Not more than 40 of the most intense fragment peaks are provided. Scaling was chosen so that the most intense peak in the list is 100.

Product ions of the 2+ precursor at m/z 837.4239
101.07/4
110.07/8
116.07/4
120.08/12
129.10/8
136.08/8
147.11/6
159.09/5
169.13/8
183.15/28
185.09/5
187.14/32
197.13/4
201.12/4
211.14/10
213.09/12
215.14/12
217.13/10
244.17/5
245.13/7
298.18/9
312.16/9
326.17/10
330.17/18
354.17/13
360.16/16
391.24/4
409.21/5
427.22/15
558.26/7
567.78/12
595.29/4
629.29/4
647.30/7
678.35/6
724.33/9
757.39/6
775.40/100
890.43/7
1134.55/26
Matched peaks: {"y1": 147.11, "y6": 678.35, "y7": 775.40, "y8": 890.43, "y10": 1134.55, "y10 2+": 567.78, "b2": 215.14, "b3": 330.17, "b4": 427.22, "y1-H2O": 129.10, "y2-NH3": 201.12, "y7-H2O": 757.39, "b2-H2O": 197.13, "b3-H2O": 312.16, "b4-H2O": 409.21, "a2": 187.14, "internal PI-CO": 183.15, "internal PS": 185.09, "internal PI": 211.14, "internal DP": 213.09, "internal PF-CO": 217.13, "internal PF": 245.13, "internal IDP": 326.17, "internal PFD": 360.16, "internal PPSFE": 558.26, "internal PPSFEA": 629.29, "imm. F": 120.08}
Leading candidate: TIDPIPFDPPSFEAK (0.99)
Mods: none | Molecular formula: C79H116N16O24 | Theoretical neutral mass: 1672.8348 Da | Error: -1.0 ppm | Cleavages seen: 8 of 14 | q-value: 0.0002 | Source protein: RNA polymerase-associated protein LEO1 (LEO1, P38439) | Order not fixed by the main ion series: T1-I2, P6-F7, P10-A14

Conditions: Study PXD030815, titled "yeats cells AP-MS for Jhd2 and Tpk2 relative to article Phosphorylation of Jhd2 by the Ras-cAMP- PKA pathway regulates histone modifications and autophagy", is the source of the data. Taxonomy: Saccharomyces cerevisiae. The study asks how glucose availability, via the Ras-cAMP-PKA pathway, regulates histone H3K4 trimethylation through phosphorylation of the demethylase Jhd2 by the PKA subunit Tpk2. Affinity purification-mass spectrometry of tagged Jhd2 and Tpk2 from yeast was used to find interacting proteins and to map Jhd2 phosphorylation sites (S321, S340). Sample conditions: material: affinity-purified protein complexes from cell lysate; medium: YPD rich medium; time: grown to OD600 1.0; extract: anti-FLAG or IgG bead affinity purification, on-bead trypsin digest. The digest was prepared with trypsin. Note that the data were acquired on Q Exactive HF with HCD fragmentation.